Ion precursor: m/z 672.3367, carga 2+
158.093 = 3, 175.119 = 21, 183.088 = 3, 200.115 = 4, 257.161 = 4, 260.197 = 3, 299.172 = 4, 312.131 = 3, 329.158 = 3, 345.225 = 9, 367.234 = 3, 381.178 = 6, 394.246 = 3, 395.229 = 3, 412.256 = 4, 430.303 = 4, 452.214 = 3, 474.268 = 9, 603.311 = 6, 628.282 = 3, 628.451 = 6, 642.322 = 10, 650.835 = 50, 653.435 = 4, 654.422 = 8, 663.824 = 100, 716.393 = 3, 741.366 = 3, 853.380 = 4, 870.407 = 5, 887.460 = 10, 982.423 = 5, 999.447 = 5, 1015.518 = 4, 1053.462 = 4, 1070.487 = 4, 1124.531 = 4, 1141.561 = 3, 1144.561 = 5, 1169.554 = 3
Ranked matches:
1. (carb)-REQGNIEEAVR, near certain
Chemical formula: C53H90N20O21
Matched intensity: 65%
Backbone bonds with an ion: 9 of 10
Protein match: UDP-N-acetylglucosamine--peptide N-acetylglucosaminyltransferase 110 kDa subunit (OGT, O15294)
Position in protein: 338-348
Measured neutral mass: 1342.659 Da
Residues whose order the peaks leave open: G4-N5
Fragment ions:
158.093 → y1-NH3
175.119 → y1
200.115 → b1
257.161 → y2-NH3
312.131 → b2-NH3
329.158 → b2
345.225 → y3
474.268 → y4
603.311 → y5
628.282 → b5
663.824 → parent-NH3 2+
716.393 → y6
741.366 → b6
853.380 → b7-NH3
870.407 → b7
887.460 → y8
982.423 → b8-NH3
999.447 → b8
1015.518 → y9
1053.462 → b9-NH3
1070.487 → b9
1141.561 → a10
1144.561 → y10
1169.554 → b10

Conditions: Material from Homo sapiens was analysed. Sample conditions: clinical group: histologically normal; time: adult; material: CD4+ T cells; extract: basic reversed-phase peptide fractionation; method: basic reversed-phase fractionation, LTQ Orbitrap Elite; fraction: 05. Protease used: trypsin. Fragmentation was done with HCD.